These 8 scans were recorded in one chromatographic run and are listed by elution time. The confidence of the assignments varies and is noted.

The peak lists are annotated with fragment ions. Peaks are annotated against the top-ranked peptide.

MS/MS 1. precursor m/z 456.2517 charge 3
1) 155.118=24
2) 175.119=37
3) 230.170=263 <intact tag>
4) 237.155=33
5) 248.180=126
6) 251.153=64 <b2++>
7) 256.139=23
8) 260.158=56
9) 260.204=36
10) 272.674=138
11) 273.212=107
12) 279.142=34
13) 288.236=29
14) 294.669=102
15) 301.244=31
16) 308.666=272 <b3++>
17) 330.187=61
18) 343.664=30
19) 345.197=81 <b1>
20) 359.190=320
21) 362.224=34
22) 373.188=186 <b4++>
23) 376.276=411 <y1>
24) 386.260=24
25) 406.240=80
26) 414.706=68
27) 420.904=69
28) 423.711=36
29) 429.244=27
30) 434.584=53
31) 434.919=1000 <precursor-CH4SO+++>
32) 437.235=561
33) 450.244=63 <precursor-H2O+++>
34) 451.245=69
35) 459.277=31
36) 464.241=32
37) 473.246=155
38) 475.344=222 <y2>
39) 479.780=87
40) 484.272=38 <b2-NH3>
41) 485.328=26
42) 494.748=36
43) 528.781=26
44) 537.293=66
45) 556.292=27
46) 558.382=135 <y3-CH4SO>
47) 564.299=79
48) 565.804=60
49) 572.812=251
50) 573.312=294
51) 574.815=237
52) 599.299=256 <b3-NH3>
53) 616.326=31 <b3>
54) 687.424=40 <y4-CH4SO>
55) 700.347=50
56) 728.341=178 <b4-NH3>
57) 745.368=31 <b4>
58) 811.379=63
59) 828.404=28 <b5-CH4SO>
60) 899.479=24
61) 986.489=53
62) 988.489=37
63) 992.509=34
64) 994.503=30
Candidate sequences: {"[TMT6plex]-DRDEM[Oxidation]VK[TMT6plex]": "almost certain, 99%"}

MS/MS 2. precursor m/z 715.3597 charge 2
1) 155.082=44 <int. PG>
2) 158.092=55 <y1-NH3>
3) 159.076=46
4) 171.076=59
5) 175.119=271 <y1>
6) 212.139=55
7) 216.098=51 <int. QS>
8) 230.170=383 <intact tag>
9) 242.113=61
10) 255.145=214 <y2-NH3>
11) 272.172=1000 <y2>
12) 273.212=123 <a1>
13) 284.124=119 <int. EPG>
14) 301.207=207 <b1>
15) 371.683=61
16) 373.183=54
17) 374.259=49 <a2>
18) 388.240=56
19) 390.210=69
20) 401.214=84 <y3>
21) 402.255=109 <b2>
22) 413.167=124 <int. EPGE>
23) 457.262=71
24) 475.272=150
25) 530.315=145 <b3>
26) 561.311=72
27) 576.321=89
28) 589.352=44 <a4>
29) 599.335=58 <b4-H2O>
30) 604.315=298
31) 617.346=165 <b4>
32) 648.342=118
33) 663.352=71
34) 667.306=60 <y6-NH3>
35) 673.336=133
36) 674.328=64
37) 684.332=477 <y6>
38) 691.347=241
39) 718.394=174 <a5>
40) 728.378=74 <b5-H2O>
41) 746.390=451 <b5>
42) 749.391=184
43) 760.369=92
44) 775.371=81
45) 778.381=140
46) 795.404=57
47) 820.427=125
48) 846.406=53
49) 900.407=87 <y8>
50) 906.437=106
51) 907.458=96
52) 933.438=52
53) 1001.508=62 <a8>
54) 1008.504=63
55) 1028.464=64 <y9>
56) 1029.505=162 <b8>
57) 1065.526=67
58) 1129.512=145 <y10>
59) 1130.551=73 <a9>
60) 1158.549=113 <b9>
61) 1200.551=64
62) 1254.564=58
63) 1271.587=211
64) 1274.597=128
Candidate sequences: {"[TMT6plex]-ATQSEPGEEPR": "almost certain, 99%"}

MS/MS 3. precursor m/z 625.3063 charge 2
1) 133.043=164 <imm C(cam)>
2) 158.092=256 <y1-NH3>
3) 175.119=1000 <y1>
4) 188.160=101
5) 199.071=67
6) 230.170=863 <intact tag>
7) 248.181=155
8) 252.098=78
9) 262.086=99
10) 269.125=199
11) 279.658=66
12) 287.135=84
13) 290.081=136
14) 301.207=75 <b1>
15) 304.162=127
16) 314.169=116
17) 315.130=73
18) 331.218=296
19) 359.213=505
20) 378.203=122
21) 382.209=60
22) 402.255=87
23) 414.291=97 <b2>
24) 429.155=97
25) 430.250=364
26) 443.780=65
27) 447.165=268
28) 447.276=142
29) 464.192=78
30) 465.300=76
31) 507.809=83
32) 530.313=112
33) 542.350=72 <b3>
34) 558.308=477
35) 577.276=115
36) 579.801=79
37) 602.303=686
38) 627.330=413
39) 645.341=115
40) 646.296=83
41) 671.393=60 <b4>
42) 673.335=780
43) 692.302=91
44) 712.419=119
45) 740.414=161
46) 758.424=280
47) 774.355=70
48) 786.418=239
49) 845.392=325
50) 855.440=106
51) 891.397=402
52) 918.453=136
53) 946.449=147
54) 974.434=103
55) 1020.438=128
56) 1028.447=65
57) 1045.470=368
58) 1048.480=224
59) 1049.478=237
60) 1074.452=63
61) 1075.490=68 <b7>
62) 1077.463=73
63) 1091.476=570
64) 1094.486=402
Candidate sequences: {"[TMT6plex]-ALQEEC[Carbamidomethyl]DR": "more likely than not, 70%"}

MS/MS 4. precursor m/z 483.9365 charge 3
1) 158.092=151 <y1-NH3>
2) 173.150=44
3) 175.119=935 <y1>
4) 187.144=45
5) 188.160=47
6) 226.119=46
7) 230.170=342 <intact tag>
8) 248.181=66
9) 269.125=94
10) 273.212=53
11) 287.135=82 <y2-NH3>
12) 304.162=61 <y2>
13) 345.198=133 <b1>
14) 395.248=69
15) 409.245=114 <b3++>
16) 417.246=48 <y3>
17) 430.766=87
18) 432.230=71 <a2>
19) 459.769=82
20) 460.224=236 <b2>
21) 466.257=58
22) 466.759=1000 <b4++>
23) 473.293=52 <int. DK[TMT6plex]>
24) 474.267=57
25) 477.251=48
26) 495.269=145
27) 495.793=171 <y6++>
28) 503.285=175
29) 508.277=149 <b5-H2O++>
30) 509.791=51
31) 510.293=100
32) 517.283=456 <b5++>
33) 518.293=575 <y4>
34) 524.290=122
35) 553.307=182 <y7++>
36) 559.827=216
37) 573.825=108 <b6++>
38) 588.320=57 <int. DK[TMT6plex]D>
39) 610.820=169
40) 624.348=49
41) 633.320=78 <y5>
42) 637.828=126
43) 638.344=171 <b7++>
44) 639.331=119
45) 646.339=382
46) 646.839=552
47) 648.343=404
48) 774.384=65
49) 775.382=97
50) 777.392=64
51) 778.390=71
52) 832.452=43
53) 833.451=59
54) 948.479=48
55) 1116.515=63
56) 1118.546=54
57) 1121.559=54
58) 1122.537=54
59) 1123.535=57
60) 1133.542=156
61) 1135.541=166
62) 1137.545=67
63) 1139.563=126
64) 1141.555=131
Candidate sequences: {"[TMT6plex]-DDK[TMT6plex]DTIER": "almost certain, 99%"}

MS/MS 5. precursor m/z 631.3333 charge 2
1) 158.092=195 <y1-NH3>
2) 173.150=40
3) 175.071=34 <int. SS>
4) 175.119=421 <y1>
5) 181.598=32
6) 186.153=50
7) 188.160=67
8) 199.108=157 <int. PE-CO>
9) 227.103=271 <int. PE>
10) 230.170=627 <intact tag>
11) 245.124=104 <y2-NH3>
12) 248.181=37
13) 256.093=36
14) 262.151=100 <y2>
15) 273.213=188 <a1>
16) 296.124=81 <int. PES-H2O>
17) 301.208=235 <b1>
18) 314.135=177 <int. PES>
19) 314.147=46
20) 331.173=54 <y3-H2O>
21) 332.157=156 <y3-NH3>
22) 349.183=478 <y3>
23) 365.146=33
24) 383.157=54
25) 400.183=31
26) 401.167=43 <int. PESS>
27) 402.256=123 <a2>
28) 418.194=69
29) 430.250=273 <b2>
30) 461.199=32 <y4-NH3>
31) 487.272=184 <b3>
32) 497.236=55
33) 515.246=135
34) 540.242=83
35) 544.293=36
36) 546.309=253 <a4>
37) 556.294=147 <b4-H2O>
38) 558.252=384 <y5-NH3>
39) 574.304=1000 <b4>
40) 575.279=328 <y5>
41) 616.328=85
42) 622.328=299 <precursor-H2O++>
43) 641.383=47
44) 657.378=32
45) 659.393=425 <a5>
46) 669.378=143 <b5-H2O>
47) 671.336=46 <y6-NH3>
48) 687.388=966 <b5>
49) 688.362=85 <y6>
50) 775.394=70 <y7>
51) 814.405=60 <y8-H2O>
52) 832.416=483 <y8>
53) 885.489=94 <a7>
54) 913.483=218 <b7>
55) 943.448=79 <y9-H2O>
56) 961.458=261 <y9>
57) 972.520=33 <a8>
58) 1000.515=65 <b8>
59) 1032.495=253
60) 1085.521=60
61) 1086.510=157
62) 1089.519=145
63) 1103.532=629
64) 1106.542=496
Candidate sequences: {"[TMT6plex]-AEGSLPESSR": "almost certain, 99%"}

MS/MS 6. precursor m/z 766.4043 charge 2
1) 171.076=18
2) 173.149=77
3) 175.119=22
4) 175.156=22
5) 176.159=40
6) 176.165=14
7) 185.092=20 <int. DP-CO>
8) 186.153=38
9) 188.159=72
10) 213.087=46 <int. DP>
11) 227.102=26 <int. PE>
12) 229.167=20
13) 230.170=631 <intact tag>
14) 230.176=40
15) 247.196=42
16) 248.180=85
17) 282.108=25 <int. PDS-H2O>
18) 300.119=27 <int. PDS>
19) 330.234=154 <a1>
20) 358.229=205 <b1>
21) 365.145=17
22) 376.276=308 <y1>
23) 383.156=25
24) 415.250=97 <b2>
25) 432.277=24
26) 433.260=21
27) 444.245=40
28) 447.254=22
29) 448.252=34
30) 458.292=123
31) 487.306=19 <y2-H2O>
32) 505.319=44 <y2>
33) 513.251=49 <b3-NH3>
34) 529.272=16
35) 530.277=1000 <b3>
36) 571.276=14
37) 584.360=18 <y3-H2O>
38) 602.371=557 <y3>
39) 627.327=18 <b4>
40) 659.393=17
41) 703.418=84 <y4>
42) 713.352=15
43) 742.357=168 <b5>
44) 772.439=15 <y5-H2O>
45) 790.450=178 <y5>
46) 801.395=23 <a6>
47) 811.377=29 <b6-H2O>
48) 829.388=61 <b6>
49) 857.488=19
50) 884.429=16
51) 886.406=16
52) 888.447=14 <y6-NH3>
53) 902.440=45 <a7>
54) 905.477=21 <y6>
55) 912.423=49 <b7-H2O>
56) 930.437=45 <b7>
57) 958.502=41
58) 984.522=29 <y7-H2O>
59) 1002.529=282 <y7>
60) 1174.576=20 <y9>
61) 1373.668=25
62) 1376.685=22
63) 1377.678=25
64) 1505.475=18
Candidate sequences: {"[TMT6plex]-QGDPDSTPEK[TMT6plex]": "almost certain, 99%"}

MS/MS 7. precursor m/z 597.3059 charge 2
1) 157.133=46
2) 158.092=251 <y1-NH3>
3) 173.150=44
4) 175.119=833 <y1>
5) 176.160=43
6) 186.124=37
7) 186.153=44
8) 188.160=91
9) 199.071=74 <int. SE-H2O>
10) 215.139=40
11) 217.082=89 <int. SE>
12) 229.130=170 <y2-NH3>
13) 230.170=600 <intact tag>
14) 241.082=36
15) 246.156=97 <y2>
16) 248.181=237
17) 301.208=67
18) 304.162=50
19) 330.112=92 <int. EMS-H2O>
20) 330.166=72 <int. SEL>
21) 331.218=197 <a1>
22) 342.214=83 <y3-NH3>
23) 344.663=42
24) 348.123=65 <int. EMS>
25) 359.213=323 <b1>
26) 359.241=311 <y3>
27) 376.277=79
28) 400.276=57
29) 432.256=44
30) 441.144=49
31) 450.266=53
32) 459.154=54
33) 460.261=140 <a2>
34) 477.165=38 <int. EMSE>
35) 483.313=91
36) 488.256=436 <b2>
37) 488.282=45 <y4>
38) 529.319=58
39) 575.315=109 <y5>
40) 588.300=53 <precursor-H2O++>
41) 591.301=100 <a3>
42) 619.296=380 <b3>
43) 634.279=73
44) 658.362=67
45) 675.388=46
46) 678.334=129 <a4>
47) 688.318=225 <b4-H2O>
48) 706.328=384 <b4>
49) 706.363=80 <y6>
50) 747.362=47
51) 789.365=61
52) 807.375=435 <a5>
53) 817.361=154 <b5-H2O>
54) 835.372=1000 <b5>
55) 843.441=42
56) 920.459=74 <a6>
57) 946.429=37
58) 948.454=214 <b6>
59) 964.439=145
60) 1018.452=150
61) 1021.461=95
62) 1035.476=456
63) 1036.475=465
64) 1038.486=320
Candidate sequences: {"[TMT6plex]-EEMSELAR": "almost certain, 99%"}

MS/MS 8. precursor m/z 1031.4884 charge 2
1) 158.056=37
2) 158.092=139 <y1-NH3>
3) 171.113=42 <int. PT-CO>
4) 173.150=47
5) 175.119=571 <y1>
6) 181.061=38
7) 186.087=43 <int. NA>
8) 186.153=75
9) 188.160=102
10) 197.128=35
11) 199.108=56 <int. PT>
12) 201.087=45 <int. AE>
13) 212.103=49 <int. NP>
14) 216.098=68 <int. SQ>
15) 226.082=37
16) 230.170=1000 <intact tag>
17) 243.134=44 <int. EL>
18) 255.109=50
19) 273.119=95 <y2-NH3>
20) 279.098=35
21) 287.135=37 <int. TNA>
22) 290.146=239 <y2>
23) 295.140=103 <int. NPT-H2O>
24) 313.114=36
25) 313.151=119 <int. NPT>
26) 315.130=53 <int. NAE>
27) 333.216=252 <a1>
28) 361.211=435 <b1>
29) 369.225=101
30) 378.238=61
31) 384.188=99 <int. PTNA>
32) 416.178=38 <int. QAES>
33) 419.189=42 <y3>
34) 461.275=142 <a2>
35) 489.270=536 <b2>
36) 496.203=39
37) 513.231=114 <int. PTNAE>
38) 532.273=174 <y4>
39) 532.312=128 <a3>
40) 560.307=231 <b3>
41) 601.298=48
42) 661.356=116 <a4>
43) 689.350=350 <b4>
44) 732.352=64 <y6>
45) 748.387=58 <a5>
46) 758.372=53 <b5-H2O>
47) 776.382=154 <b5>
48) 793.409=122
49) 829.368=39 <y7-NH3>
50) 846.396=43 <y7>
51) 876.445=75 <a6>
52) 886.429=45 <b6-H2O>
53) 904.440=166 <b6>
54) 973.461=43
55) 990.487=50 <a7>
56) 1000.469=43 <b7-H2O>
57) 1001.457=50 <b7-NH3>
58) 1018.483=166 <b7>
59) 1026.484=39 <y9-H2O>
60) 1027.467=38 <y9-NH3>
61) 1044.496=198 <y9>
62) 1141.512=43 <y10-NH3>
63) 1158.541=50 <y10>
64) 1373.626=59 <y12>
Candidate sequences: {"[TMT6plex]-MQAESQNPTNAELEDR": "almost certain, 99%"}

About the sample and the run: The sample was prepared from Rattus norvegicus. Sample conditions: material: whole brain. enzyme=trypsin. MS2 spectra: HCD, acquired on Orbitrap Fusion.